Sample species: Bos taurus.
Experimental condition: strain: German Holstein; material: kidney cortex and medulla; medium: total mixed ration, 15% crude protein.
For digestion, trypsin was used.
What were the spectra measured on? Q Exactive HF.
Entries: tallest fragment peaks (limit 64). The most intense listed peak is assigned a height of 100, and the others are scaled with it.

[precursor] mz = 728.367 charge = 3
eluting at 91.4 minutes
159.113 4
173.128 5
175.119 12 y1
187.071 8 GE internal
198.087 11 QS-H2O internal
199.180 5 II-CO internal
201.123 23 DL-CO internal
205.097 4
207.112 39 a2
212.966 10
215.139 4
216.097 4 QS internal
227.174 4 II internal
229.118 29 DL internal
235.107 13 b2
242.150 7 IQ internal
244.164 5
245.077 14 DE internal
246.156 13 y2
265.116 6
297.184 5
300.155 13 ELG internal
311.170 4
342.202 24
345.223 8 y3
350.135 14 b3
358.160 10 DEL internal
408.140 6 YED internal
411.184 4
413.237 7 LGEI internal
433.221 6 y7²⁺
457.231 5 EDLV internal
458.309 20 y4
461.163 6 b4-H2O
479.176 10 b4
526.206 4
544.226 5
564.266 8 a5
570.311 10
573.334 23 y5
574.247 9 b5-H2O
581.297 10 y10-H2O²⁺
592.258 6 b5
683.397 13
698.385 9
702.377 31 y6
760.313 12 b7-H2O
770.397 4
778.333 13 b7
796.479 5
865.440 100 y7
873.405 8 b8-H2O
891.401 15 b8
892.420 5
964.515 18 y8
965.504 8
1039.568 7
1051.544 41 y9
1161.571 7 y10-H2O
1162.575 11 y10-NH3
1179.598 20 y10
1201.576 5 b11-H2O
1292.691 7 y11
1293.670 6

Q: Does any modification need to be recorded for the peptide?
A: None to report.

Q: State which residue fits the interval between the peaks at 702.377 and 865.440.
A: With a residue mass of 163.063, tyrosine (Y) matches the gap of 163.063.

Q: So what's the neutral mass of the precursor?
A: In daltons, 2182.079, from (m/z − 1.00728) × 3.

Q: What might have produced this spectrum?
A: SFDELGEIIQSVYEDLVAR
Reliability: 99%
Could also be: nothing close

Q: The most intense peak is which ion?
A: For m/z 865.440, the assignment is y7: the last 7 residues (YEDLVAR), charge 1+.